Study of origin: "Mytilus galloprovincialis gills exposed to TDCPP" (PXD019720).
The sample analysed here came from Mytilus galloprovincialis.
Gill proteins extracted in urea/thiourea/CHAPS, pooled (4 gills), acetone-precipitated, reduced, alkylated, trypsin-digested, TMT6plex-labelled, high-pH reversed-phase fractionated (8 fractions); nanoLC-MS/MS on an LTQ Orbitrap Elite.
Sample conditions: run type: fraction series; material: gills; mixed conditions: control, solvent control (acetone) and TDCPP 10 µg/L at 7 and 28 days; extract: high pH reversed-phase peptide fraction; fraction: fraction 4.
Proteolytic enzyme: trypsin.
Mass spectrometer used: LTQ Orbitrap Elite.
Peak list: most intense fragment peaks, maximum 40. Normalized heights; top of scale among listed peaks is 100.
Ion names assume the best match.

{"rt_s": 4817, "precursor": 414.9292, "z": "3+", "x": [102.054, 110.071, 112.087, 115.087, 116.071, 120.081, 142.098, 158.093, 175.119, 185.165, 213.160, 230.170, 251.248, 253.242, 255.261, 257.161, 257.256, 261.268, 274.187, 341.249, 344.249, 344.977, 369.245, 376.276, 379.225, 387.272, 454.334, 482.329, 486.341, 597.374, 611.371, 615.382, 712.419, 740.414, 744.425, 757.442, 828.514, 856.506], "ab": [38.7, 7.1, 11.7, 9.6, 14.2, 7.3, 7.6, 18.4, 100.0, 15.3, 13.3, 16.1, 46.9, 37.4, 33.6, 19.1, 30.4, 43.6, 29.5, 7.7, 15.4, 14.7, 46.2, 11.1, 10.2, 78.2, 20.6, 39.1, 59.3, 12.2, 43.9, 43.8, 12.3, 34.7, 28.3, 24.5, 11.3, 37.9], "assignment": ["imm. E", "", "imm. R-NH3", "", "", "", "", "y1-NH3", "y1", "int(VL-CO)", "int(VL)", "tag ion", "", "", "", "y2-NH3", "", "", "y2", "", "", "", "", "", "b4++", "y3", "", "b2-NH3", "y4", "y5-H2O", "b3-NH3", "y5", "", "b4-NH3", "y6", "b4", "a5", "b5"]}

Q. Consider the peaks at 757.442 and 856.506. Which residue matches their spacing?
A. Taking the difference yields 99.064, in agreement with valine (V), residue mass 99.068.

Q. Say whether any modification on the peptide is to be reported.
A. Yes. Modification(s): a TMT 6/10/11-plex tag on the N-terminus.

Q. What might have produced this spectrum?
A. (tmt)-RIEEVLVR
Confidence: very high

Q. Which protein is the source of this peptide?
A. Dynein heavy chain, axonemal (MGAL_10B085379, A0A8B6GIW3), residues 422 to 429; number of other genes with the same peptide: 3.

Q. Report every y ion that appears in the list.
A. y1, y2, y3, y4, y5 and y6.

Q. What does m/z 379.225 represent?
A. The ion observed at m/z 379.225 is b4++. It represents the first 4 residues (RIEE), charge 2+.

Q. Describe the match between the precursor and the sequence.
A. Calculated m/z 414.9292 implies an error of -0.1 ppm.